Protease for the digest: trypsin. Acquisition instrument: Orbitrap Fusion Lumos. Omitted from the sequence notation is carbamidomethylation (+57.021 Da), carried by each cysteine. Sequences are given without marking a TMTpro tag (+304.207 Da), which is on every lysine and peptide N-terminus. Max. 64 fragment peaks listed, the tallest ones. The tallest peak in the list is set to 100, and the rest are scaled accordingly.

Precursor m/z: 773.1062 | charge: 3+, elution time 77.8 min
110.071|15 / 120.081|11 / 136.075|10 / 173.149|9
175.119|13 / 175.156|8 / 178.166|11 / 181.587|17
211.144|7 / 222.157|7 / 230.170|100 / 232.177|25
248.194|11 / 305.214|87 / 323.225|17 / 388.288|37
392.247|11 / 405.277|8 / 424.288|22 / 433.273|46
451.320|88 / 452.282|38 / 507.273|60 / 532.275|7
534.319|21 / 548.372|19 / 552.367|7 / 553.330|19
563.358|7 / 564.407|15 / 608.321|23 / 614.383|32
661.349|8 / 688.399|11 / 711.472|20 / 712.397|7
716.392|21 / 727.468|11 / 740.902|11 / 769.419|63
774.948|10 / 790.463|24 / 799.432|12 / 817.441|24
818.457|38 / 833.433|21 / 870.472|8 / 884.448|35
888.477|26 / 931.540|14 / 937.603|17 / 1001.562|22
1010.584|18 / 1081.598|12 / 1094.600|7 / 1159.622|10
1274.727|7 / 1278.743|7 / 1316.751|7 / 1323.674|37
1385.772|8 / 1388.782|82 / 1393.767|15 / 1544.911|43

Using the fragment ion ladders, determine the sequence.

The precursor ion (m/z 773.1062, charge 3+) has a neutral mass of 2316.297 Da.

The y-ion series, read from the C-terminus, with a start of 19.018 (water plus a proton):
y1 451.320: +432.302 = K(+304.21)
y2 552.367: +101.047 = T
y3 712.397: +160.030 = C(+57.02)
y4 769.419: +57.022 = G
y5 884.448: +115.029 = D
y6 1316.751: +432.303 = K(+304.21)
Subtract the last y ion from the whole peptide (MH+): 1000.55 = unidentified residues

Take a proton (1.007) as the start and read the b series from the N-terminus:
b1 452.282: +451.275 = F with the terminal +304.21
b2 553.330: +101.048 = T
b3 716.392: +163.062 = Y
b4 817.441: +101.049 = T
b5 888.477: +71.036 = A
b6 1001.562: +113.085 = L/I

Matched to FTYTALKDGCTK, 2316.297 Da calc. The ladders do not distinguish L from I.

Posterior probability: 0.99
Peak assignments: 120.081 [immonium F] | 136.075 [immonium Y] | 305.214 [cleaved tag] | 424.288 [a1] | 451.320 [y1] | 452.282 [b1] | 552.367 [y2] | 553.330 [b2] | 688.399 [a3] | 712.397 [y3] | 716.392 [b3] | 769.419 [y4] | 774.948 [b8^2+] | 799.432 [b4-H2O] | 817.441 [b4] | 870.472 [b5-H2O] | 884.448 [y5] | 888.477 [b5] | 1001.562 [b6] | 1316.751 [y6]